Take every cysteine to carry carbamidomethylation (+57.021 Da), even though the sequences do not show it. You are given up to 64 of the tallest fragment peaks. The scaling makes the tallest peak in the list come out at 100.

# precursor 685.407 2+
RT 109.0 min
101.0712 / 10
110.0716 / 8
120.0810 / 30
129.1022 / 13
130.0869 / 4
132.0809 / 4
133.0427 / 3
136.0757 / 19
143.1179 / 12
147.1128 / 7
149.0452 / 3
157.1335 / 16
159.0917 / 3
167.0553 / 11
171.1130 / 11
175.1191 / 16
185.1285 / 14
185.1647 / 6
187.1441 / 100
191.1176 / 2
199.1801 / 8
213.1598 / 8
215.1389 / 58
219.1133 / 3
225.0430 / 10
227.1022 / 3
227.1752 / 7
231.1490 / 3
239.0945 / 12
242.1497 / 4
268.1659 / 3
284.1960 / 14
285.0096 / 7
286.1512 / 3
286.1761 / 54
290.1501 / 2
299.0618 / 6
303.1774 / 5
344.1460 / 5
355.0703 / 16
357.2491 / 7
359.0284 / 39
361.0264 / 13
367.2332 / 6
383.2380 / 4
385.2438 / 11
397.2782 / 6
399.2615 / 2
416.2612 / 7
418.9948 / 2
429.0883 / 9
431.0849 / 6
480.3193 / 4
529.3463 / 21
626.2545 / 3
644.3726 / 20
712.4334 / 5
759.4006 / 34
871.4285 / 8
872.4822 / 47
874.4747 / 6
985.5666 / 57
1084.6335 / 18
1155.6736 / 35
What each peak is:
immonium Q	101.0712
int. AV-CO	143.1179
int. IA-CO	157.1335
int. AV	171.1130
y1	175.1191
int. IA	185.1285
int. VL-CO	185.1647
a2	187.1441
int. LL-CO	199.1801
int. VL	213.1598
b2	215.1389
int. LL	227.1752
int. LQ	242.1497
b3-H2O	268.1659
int. IAV	284.1960
y2-NH3	286.1512
b3	286.1761
y2	303.1774
int. LDD	344.1460
a4	357.2491
b4-H2O	367.2332
b4	385.2438
int. IAVL	397.2782
y3	416.2612
b5-H2O	480.3193
y4	529.3463
y5	644.3726
y6	759.4006
y7	872.4822
y8	985.5666
y9	1084.6335
y10	1155.6736
Peptide candidates:
- TIAVLLDDILQR	0.70
- TLAVLLDN[Deamidated]ILQR	0.20

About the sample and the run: The biological source of the sample is Homo sapiens. Conditions of this sample: material: cerebrospinal fluid; method: label-free nanoLC-MS/MS, Q Exactive DDA Top12. Peptides were fragmented with HCD.